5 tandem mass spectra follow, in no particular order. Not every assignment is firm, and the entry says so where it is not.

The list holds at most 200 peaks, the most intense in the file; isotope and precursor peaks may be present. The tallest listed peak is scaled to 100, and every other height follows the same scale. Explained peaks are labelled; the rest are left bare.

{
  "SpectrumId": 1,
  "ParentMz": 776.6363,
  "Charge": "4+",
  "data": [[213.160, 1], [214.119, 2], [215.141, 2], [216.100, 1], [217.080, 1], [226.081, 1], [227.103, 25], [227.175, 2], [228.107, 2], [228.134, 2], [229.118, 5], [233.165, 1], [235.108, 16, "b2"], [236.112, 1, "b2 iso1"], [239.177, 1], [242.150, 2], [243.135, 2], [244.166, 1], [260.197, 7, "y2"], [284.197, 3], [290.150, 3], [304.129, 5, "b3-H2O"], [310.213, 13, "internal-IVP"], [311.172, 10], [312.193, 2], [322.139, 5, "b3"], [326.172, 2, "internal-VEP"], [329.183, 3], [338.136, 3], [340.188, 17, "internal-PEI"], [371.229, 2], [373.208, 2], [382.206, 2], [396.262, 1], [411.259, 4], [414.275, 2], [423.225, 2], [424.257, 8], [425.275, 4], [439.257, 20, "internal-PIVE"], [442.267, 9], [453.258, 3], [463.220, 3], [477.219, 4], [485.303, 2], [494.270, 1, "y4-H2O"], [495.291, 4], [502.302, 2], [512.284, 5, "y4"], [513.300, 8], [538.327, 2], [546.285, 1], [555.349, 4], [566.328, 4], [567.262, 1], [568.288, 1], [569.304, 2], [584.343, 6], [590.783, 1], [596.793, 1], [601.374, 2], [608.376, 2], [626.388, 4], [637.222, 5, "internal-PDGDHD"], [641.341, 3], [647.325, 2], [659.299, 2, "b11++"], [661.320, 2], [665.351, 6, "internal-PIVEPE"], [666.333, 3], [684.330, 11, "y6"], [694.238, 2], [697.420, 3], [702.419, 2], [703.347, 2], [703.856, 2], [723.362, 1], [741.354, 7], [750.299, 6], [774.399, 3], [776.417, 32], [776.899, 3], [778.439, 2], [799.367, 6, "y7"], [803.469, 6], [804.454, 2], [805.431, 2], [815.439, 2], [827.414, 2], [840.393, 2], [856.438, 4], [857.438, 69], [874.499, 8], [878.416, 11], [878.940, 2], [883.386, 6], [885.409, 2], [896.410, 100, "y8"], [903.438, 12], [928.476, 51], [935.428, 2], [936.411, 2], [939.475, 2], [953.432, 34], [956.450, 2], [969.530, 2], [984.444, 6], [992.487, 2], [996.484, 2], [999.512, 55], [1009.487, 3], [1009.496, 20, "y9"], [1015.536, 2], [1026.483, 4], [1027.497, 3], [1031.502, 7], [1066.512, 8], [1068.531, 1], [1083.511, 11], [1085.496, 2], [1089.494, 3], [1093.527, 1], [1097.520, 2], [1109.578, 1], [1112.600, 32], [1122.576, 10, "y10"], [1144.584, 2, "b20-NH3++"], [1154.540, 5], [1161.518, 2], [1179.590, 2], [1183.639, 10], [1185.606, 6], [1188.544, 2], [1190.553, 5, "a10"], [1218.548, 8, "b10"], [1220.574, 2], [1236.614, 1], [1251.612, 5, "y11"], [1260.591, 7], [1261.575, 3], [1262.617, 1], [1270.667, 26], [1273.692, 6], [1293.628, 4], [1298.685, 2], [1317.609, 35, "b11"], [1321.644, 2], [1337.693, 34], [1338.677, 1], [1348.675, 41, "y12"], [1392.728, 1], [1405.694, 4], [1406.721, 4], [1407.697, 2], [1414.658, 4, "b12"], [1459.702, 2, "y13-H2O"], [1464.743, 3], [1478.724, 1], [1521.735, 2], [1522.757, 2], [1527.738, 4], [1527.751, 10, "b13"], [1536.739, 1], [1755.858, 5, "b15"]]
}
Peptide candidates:
1. YASIC(+57.02)QMH(+57.02)GIVPIVEPEILPDGDHDLK | 45%
2. YASIC(+57.02)QM(+57.02)HGIVPIVEPEILPDGDHDLK | 25%
These differ only in where the modification sits.

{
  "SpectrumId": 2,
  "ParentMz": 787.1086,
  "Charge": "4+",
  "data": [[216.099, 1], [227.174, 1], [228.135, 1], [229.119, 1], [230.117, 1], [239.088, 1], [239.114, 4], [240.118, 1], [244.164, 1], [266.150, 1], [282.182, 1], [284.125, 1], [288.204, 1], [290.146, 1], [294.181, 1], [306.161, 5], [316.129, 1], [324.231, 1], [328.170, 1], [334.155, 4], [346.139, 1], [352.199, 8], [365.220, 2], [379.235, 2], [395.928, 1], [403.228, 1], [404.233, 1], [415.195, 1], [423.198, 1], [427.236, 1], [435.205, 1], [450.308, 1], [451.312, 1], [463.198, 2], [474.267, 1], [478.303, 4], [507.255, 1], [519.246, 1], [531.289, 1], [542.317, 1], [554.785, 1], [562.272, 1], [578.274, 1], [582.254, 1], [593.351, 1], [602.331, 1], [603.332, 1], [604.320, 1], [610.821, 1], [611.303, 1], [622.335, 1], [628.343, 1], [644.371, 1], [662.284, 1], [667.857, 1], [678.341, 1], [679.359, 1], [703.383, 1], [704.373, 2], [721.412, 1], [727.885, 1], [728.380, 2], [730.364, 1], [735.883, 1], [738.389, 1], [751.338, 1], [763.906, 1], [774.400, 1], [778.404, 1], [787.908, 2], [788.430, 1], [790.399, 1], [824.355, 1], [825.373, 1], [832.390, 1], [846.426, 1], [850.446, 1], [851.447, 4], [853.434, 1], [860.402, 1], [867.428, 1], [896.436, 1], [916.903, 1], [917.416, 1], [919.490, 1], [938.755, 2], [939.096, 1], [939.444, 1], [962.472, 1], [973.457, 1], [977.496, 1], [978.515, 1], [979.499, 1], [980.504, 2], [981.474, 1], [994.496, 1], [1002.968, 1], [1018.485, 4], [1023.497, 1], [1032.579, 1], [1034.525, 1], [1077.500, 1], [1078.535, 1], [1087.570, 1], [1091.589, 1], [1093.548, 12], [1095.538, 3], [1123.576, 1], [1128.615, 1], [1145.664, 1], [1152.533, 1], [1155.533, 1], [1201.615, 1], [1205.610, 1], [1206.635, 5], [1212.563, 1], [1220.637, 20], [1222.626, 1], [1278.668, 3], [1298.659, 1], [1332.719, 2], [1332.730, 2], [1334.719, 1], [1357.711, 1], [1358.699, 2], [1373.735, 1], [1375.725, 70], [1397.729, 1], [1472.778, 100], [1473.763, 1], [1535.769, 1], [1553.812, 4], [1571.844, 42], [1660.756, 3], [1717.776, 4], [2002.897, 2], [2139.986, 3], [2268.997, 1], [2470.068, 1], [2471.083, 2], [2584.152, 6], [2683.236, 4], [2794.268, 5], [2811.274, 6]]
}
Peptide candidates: not identified

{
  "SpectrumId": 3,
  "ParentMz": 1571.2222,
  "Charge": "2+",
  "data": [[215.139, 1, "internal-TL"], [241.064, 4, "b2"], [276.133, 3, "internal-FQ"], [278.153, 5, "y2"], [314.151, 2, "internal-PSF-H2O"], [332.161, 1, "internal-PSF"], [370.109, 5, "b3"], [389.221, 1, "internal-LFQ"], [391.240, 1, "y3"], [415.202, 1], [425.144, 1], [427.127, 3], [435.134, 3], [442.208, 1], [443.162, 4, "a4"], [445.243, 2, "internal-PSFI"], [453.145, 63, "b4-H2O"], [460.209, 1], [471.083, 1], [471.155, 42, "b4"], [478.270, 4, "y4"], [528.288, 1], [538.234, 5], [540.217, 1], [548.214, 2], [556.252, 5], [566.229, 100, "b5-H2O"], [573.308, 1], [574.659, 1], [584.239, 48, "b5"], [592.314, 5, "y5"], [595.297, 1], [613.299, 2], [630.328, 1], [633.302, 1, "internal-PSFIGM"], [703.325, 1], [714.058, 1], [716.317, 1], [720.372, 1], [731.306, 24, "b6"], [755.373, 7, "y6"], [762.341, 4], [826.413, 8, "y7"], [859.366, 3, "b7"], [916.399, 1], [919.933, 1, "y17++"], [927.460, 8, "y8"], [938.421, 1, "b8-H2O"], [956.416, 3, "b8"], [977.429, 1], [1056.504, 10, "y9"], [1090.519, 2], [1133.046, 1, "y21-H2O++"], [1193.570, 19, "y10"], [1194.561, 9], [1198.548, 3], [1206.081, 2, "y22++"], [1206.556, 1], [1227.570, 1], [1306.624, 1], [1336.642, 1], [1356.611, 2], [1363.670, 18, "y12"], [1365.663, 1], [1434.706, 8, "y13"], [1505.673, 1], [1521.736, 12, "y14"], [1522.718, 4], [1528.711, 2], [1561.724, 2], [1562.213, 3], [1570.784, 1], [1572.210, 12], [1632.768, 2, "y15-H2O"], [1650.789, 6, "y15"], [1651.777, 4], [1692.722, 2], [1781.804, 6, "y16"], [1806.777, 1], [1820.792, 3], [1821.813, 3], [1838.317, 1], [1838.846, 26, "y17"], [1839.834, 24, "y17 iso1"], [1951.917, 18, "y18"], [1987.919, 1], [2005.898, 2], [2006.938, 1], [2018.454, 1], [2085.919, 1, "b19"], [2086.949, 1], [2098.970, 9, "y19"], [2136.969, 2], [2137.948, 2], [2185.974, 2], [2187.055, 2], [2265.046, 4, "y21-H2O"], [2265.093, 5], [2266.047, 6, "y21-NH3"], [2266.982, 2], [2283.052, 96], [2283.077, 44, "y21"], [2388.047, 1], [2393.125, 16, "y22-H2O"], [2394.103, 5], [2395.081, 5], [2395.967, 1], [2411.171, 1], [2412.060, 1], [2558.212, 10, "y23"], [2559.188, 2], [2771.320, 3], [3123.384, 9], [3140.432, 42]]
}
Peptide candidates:
1. C(+39.99)PETLFQPSFIGMESAGIHETAYNSIMK | 75%

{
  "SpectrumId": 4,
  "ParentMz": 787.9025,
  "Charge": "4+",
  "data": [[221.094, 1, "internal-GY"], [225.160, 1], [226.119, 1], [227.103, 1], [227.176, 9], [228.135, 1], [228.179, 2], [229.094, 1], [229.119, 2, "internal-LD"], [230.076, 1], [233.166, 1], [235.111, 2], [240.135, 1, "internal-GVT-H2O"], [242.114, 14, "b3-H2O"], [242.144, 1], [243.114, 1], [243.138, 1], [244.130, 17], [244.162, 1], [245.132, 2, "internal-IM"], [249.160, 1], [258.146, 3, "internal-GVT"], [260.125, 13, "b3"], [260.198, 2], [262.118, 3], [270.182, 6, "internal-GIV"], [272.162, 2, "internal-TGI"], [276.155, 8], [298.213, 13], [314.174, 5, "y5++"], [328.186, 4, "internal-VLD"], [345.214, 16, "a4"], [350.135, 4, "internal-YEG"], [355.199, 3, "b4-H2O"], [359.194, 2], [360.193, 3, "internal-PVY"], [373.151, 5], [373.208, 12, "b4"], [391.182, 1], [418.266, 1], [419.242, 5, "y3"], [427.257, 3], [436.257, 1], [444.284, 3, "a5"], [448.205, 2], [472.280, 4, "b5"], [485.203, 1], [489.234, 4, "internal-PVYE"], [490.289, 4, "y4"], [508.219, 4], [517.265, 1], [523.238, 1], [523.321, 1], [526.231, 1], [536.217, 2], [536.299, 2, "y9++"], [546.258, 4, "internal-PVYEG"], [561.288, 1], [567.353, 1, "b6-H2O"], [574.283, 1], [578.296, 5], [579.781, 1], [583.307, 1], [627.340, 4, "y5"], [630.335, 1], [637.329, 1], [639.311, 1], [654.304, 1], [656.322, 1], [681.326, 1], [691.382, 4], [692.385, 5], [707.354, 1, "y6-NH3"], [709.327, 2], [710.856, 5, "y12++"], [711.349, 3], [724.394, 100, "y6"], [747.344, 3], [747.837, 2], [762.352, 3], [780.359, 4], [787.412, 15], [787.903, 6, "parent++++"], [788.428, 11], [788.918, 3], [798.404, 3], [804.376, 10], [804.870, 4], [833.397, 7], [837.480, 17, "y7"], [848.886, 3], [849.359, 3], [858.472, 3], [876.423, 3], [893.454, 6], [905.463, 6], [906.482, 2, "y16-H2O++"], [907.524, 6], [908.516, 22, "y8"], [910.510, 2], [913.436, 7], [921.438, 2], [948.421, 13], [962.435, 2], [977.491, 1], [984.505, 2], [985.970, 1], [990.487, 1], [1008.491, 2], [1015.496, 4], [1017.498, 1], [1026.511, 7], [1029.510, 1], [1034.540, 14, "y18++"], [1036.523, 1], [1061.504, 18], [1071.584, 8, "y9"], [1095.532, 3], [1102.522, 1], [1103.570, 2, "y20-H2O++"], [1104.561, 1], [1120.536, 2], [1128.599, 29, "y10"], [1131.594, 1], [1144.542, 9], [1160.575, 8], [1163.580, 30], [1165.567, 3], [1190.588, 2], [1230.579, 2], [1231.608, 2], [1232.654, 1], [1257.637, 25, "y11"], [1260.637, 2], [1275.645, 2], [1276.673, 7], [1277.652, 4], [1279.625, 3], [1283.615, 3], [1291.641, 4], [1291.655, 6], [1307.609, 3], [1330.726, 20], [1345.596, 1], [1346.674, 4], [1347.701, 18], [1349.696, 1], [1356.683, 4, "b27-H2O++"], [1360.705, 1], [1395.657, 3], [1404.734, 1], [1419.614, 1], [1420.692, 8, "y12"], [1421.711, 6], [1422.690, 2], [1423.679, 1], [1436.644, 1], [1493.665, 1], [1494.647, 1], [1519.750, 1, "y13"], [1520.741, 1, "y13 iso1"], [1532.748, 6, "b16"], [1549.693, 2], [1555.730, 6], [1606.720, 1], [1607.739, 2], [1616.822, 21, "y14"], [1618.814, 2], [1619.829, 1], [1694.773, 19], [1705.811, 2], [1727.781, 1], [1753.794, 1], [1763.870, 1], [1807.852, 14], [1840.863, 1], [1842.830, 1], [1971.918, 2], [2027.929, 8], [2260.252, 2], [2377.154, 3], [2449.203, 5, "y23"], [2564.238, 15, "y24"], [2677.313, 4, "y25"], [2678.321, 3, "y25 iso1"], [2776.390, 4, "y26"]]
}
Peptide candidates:
1. TTGIVLDAGD(-18.01)GVTHNVPVYEGYALPHAIMR | 50%
2. TTGIVLD(-18.01)AGDGVTHNVPVYEGYALPHAIMR | 25%
3. TTGIVLDAGDGVT(-18.01)HNVPVYEGYALPHAIMR | 5%
These differ only in where the modification sits.

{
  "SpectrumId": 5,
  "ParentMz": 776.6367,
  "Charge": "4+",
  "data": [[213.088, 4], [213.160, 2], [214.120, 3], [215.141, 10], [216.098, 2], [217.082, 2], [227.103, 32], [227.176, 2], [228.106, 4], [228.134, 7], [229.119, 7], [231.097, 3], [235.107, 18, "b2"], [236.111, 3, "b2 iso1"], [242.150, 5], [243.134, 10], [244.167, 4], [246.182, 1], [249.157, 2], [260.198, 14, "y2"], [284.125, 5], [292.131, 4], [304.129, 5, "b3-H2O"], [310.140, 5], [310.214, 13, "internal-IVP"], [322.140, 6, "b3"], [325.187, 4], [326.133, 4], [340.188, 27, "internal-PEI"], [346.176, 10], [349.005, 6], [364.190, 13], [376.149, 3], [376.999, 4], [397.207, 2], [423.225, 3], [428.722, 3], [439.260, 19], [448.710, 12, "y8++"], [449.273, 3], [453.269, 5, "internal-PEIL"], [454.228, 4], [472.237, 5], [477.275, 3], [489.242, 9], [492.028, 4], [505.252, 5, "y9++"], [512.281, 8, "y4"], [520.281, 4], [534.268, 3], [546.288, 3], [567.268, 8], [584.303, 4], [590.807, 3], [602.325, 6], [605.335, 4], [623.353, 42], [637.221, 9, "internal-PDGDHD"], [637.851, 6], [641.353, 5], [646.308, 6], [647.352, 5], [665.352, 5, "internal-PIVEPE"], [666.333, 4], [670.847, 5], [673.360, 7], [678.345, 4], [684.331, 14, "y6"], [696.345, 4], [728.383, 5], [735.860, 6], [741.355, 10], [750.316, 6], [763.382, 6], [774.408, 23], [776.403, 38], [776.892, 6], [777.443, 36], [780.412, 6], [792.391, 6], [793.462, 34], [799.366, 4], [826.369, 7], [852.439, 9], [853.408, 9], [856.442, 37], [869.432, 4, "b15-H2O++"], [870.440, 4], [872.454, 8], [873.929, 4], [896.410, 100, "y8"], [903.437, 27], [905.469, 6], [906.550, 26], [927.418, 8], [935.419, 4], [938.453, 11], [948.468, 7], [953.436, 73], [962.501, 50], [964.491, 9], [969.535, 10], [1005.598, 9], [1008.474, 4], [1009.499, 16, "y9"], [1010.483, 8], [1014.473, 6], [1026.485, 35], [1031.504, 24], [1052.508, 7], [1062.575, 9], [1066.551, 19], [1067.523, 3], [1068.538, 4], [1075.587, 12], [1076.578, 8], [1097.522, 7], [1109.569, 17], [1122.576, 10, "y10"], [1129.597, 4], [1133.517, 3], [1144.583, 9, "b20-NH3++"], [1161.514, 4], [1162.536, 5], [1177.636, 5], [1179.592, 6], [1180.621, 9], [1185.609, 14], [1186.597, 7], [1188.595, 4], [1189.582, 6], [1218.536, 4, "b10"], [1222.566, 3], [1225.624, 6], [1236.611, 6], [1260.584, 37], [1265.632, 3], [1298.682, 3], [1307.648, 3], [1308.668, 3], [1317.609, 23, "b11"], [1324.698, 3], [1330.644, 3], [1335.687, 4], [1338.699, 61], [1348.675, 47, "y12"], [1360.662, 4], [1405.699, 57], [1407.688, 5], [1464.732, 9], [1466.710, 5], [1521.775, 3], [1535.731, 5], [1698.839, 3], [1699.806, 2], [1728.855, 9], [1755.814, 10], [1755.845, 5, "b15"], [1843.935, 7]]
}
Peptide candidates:
1. YASIC(+57.02)QMH(+57.02)GIVPIVEPEILPDGDHDLK | 15%
2. YASIC(+57.02)QMHGIVPIVE(+57.02)PEILPDGDHDLK | 10%
3. YASIC(+57.02)QM(+57.02)HGIVPIVEPEILPDGDHDLK | 5%
4. YASIC(+57.02)QMHGIVPIVEPE(+57.02)ILPDGDHDLK | 5%
These differ only in where the modification sits.

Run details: The sample comes from Danio rerio. Digestion protease: trypsin. For these measurements the instrument was Q Exactive HF. The software merged each recognised isotope cluster into one peak at charge 1.